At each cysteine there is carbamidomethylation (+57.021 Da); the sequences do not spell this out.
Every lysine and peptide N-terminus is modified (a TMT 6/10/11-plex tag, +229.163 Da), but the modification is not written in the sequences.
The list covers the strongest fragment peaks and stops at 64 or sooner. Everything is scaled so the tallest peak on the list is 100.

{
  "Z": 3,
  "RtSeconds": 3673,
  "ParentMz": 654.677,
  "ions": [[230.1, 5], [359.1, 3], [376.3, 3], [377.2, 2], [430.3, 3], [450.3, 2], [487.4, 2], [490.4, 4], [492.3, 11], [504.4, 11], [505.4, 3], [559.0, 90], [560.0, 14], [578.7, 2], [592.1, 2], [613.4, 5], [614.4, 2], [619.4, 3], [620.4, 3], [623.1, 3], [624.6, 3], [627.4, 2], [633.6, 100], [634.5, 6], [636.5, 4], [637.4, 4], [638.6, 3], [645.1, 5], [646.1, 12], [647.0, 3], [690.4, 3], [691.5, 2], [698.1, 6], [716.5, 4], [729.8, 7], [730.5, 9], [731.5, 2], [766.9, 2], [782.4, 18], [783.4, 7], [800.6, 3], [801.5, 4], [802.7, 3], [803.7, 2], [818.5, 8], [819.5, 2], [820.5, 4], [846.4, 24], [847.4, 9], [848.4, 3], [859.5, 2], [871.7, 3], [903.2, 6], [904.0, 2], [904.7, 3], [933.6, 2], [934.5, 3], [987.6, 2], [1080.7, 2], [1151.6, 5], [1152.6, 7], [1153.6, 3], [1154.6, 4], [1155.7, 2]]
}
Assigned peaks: 376.3: y1 | 430.3: b2 | 487.4: y2-NH3 | 504.4: y2 | 505.4: y2+i | 559.0: y7²⁺ | 619.4: y3 | 716.5: y4 | 846.4: b6 | 847.4: b6+i
Peptide call: EAPGM(+15.99)DPFRPDQK
Conf.: 0.98
Molecular formula: C80[13C]8H138N20[15N]2O26S; Calculated monoisotopic mass: 1961.0082 Da; Explained intensity: 32%; Bond coverage: 6 of 12; Precursor neutral mass: 1961.009 Da

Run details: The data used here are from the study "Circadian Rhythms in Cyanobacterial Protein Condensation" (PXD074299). Derived from Synechococcus elongatus PCC 7942 = FACHB-805. Sample conditions: strain: PCC 7942; time: dawn; extract: soluble supernatant fraction. Protein cleavage by trypsin. Which instrument and fragmentation? Orbitrap Fusion Lumos and CID. MS2 resolution: low (0.5 m/z tolerance).